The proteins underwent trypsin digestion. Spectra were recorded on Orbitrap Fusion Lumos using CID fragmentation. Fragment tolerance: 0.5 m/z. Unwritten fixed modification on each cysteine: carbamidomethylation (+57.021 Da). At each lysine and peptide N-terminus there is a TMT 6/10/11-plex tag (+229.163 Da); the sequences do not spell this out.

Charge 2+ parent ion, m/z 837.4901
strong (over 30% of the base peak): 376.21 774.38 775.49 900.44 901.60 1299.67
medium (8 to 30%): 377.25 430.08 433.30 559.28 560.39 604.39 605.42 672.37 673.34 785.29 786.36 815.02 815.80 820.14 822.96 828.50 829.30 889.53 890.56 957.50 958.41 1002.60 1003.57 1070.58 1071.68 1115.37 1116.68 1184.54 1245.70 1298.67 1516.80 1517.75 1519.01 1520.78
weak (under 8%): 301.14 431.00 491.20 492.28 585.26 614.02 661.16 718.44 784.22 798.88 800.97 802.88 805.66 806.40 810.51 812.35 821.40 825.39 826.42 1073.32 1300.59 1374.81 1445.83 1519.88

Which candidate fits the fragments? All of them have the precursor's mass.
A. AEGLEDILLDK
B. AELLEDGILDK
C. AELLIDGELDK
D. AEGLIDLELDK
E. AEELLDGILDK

Answer: E, AEELLDGILDK. For the b and y ions, the match counts are 8 for A, 12 for B, 7 for C, 8 for D and 16 for E.

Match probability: 99%
Labelled peaks: 774.38 (y5+), 376.21 (y1+), 900.44 (b6+), 672.37 (b4+), 559.28 (b3+), 377.25 (y1+ isotope), 889.53 (y6+), 673.34 (b4+ isotope), 1298.67 (b10+), 785.29 (b5+), 604.39 (y3+), 828.50 (p-H2O++), 1002.60 (y7+), 957.50 (b7+), 1070.58 (b8+), 430.08 (b2+), 491.20 (y2+), 301.14 (b1+), 614.02 (y9-H2O++)